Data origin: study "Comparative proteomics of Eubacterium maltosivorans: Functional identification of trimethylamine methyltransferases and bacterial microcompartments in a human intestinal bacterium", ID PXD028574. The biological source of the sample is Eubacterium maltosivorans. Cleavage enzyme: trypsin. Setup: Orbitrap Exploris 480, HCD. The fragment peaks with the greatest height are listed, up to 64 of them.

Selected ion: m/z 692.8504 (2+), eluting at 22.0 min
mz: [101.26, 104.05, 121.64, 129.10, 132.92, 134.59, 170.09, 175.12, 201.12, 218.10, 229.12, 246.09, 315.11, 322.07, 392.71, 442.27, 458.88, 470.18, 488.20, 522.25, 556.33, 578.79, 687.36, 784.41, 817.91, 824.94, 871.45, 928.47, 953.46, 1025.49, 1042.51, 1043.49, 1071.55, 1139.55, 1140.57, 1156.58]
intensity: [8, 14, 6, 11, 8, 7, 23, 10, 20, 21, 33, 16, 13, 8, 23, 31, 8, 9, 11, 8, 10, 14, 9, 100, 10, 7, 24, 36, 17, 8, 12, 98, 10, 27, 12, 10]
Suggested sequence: LDIN(+0.98)GSPMNPVAR
Certainty: 99%
Other possibilities: none
PTMs: deamidation on N4; Elemental formula: C58H97N17O20S; Error: +3.3 ppm; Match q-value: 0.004; From protein: V-type ATP synthase beta chain (atpB, A0A4P9C4Y7); Precursor neutral mass: 1383.686 Da; Residues the ladder does not order: L1-D2, P10-V11
Assigned peaks:
ion	m/z
y1	175.12
y4	442.27
y5	556.33
y6	687.36
y7	784.41
y7^2	392.71
y8	871.45
y9	928.47
y10	1043.49
y10^2	522.25
y11	1156.58
y11^2	578.79
b2	229.12
b11	1139.55
y10-H2O	1025.49
a2	201.12
internal MN-CO	218.10
internal MN	246.09
imm M	104.05